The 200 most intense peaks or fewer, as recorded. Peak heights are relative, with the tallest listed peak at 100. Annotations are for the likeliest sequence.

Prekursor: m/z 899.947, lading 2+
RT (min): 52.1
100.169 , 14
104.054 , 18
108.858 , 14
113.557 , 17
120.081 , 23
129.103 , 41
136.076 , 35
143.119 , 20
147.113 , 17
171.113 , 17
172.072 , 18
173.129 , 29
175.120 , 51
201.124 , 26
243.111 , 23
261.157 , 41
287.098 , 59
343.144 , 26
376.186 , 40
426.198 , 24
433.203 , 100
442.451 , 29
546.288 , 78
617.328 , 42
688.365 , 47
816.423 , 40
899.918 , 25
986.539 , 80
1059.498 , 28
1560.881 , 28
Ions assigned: {"147.113": "y1 +K", "261.157": "y3 +GG", "376.186": "y4 +D", "433.203": "y5 +G", "546.288": "y6 +L", "617.328": "y7 +A", "688.365": "y8 +A", "816.423": "y9 +Q", "986.539": "y11 +GI", "129.103": "y1-H2O", "201.124": "a2", "143.119": "int(GI-CO)", "171.113": "int(GI)", "172.072": "int(GN)", "243.111": "int(GNA)", "287.098": "int(DGN)", "343.144": "int(GPGM)", "104.054": "imm M"}
Suggested sequence: IDGNAGPGMGIQAALGDGGK (prob. 0.90)
Chemical formula: C74H123N23O27S; Cleavages seen: 9 of 19; Observed mass: 1797.879 Da; Specificity: one end was not made by the enzyme

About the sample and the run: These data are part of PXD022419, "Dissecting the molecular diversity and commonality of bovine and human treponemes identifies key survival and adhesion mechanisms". The sample: organism: Treponema sp. T19; material: cell pellet. Proteins were subjected to digestion with trypsin. Measured on Q Exactive.